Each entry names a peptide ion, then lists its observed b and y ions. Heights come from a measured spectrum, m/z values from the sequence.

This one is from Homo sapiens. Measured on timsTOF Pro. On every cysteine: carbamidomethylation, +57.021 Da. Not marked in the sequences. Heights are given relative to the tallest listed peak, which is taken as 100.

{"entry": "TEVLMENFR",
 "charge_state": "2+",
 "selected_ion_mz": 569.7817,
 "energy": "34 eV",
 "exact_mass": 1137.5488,
 "mz": [231.098, 330.166, 436.230, 443.250, 565.273, 696.313, 809.397, 908.466, 1037.508],
 "intensity": [47, 37, 28, 27, 29, 26, 100, 17, 21],
 "assignment": ["b2", "b3", "y3", "b4", "y4", "y5", "y6", "y7", "y8"]}

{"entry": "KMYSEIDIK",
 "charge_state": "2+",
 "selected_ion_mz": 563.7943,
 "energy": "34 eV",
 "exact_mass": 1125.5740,
 "mz": [260.143, 375.224, 510.238, 617.350, 639.281, 704.383, 752.365, 867.392, 867.446, 998.486],
 "intensity": [100, 48, 90, 57, 71, 82, 52, 17, 48, 34],
 "assignment": ["b2", "y3", "b4", "y5", "b5", "y6", "b6", "b7", "y7", "y8"]}

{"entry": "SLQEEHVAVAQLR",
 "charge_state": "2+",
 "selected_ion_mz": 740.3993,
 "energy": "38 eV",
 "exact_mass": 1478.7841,
 "mz": [329.182, 416.262, 458.225, 487.299, 587.267, 657.404, 724.326, 756.473, 823.394, 893.532, 894.432, 993.500, 1022.574, 1151.617],
 "intensity": [52, 43, 50, 48, 48, 100, 49, 53, 36, 62, 38, 51, 40, 43],
 "assignment": ["b3", "y3", "b4", "y4", "b5", "y6", "b6", "y7", "b7", "y8", "b8", "b9", "y9", "y10"]}

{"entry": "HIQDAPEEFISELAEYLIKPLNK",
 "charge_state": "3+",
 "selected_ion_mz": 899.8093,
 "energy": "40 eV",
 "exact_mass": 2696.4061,
 "mz": [379.209, 460.709, 471.293, 494.236, 534.243, 559.334, 565.273, 590.785, 599.388, 634.301, 662.326, 698.823, 712.472, 755.365, 790.883, 791.368, 825.556, 855.404, 889.509, 920.411, 936.936, 988.619, 1067.078, 1117.662, 1180.563, 1188.699, 1224.139, 1276.158],
 "intensity": [64, 45, 69, 63, 65, 26, 32, 19, 100, 90, 40, 65, 54, 98, 66, 22, 47, 48, 50, 44, 48, 48, 49, 56, 8, 40, 81, 56],
 "assignment": ["b3", "b8(2+)", "y4", "b4", "b9(2+)", "y9(2+)", "b5", "b10(2+)", "y5", "b11(2+)", "b6", "b12(2+)", "y6", "b13(2+)", "b14(2+)", "b7", "y7", "b15(2+)", "y15(2+)", "b8", "b16(2+)", "y8", "y18(2+)", "y9", "b10", "y10", "y21(2+)", "b22(2+)"]}

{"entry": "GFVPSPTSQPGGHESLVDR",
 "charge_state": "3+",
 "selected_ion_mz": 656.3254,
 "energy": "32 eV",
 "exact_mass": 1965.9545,
 "mz": [533.767, 589.330, 597.797, 641.313, 691.837, 718.373, 740.363, 783.879, 832.405, 881.940, 969.475, 1066.528, 1479.719],
 "intensity": [56, 75, 43, 55, 47, 36, 100, 49, 47, 43, 53, 29, 6],
 "assignment": ["y10(2+)", "y5", "y11(2+)", "y12(2+)", "y13(2+)", "y6", "y14(2+)", "y15(2+)", "y16(2+)", "y17(2+)", "y9", "y10", "y14"]}

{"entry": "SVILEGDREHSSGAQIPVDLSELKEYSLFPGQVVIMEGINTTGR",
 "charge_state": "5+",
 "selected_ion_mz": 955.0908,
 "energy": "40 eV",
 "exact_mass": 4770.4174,
 "mz": [434.236, 489.737, 546.279, 548.279, 612.304, 645.348, 661.363, 709.377, 718.384, 783.879, 786.414, 840.421, 847.427, 888.947, 978.467, 995.995, 999.511, 1091.551, 1190.620],
 "intensity": [42, 54, 57, 38, 26, 66, 52, 43, 49, 53, 58, 100, 71, 64, 33, 35, 19, 60, 37],
 "assignment": ["y4", "y9(2+)", "y10(2+)", "y5", "b11(2+)", "y12(2+)", "y6", "y13(2+)", "y7", "b15(2+)", "y15(2+)", "b16(2+)", "y8", "b17(2+)", "y9", "b19(2+)", "b9", "y10", "y11"]}

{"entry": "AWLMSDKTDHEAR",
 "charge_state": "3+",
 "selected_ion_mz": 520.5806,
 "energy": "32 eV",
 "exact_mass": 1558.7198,
 "mz": [371.208, 486.231, 512.258, 524.742, 529.747, 627.284, 728.332, 971.454, 1058.486],
 "intensity": [28, 100, 59, 51, 92, 60, 66, 40, 31],
 "assignment": ["b3", "y8(2+)", "y4", "b9(2+)", "y9(2+)", "y5", "y6", "y8", "y9"]}

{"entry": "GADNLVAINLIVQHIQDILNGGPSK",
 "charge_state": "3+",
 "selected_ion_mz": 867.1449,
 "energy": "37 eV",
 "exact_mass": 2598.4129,
 "mz": [223.124, 358.136, 445.241, 471.220, 559.283, 570.288, 571.314, 641.325, 672.367, 703.873, 753.407, 754.409, 785.452, 868.452, 900.479, 923.513, 980.055, 981.536, 1015.573, 1065.108, 1121.650, 1141.621, 1236.184],
 "intensity": [35, 63, 69, 84, 61, 60, 51, 53, 46, 21, 37, 43, 7, 65, 28, 53, 100, 79, 58, 53, 53, 36, 16],
 "assignment": ["y5(2+)", "b4", "y5", "b5", "y6", "b6", "y11(2+)", "b7", "y7", "y13(2+)", "y14(2+)", "b8", "y8", "b9", "y9", "y17(2+)", "y18(2+)", "b10", "y19(2+)", "y20(2+)", "y21(2+)", "y11", "y23(2+)"]}